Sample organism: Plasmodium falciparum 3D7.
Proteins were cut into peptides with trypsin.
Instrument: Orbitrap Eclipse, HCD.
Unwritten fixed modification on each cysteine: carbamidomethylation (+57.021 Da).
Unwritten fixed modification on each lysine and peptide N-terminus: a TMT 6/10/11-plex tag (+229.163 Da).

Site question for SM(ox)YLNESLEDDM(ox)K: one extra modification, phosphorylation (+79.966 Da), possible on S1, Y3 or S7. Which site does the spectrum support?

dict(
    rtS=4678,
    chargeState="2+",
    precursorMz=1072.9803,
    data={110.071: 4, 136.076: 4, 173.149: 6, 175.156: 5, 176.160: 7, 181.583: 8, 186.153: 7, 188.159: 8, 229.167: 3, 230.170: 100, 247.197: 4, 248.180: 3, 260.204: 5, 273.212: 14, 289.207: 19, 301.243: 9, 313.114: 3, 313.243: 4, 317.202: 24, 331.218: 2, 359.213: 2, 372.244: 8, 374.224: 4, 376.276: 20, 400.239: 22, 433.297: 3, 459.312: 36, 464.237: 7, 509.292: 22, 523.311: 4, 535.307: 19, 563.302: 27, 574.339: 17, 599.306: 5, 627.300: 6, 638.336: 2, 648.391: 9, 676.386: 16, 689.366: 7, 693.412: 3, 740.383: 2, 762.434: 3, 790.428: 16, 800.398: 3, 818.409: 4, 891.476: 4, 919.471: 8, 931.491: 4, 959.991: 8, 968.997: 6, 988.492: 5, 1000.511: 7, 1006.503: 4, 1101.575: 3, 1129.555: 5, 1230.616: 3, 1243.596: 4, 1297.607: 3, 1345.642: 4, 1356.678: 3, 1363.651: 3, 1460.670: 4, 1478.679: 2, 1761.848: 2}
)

The ions b3 at 627.300 and b4 at 740.383 fit S7 and not Y3. There is a fit between b1 at 317.202, b2 at 464.237 and b3 at 627.300 and S7, and none between b1 at 317.202, b2 at 464.237 and b3 at 627.300 and S1. The residue carrying it is S7: SM(ox)YLNES(ph)LEDDM(ox)K.

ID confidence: 0.99
Annotated peaks:
imm. Y	136.076
whole tag	230.170
a1	289.207
b1	317.202
y1	376.276
b2-CH4SO	400.239
y2-CH4SO	459.312
b2	464.237
y2	523.311
b3-CH4SO	563.302
y3-CH4SO	574.339
a3	599.306
b3	627.300
y3	638.336
b4-CH4SO	676.386
y4-CH4SO	689.366
b4	740.383
b5-CH4SO	790.428
y5-CH4SO	818.409
b6-CH4SO	919.471
y6-CH4SO	931.491